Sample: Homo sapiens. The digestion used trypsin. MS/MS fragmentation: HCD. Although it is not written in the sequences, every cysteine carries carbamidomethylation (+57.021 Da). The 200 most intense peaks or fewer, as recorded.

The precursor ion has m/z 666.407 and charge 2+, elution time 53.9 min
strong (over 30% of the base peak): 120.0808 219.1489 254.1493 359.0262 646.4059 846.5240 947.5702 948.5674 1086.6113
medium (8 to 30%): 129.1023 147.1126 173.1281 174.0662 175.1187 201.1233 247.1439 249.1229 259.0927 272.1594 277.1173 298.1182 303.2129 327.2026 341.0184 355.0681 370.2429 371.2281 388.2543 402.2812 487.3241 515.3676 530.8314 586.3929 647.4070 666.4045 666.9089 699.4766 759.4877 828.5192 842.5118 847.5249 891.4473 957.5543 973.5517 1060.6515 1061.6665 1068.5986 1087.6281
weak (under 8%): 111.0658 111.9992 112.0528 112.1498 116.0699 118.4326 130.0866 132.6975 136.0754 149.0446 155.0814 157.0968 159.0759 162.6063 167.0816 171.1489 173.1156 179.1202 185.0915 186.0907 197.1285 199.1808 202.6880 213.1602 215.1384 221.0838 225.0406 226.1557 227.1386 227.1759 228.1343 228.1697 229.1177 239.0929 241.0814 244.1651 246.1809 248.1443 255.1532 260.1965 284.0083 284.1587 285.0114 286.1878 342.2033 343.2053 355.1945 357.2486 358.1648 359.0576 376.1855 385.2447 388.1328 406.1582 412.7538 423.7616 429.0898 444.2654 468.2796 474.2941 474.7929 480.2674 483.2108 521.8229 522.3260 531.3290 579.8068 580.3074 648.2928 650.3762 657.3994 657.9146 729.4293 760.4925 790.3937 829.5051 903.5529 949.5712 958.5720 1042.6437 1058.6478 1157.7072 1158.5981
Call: ASLLTSLMLVKR [confident]
Mods: none; Formula: C59H110N16O16S; Backbone bonds with an ion: 10 of 11; Protein: Radial spoke head protein 9 homolog (RSPH9, Q9H1X1); Position in protein: 26-37; Taxon: Homo sapiens
Fragment matches:
b2	159.0759
y1	175.1187
a3	244.1651
b3-H2O	254.1493
b3-H2O iso1	255.1532
b3	272.1594
y2-NH3	286.1878
y2	303.2129
a4	357.2486
b4	385.2447
y3	402.2812
y7(2+)	423.7616
b5-H2O	468.2796
y8(2+)	474.2941
y8(2+) iso1	474.7929
y4	515.3676
y9-H2O(2+)	521.8229
y9-H2O(2+) iso1	522.3260
y9(2+)	530.8314
y9(2+) iso1	531.3290
y5	646.4059
y5 iso1	647.4070
prec-H2O(2+)	657.3994
prec(2+)	666.4045
prec(2+) iso1	666.9089
y6	759.4877
y6 iso1	760.4925
y7-H2O	828.5192
y7-NH3	829.5051
y7	846.5240
y7 iso1	847.5249
y8	947.5702
y8 iso1	948.5674
y8 iso2	949.5712
y9-H2O	1042.6437
y9	1060.6515
b11	1157.7072
Another precursor seems to contribute: VFEEEIVVQIK, charge 2, m/z 666.87; its peaks: y1 147.1126, b2 247.1439, y2 260.1965, b3 376.1855, y3 388.2543, y4 487.3241, y5 586.3929, y6 699.4766, y8 957.5543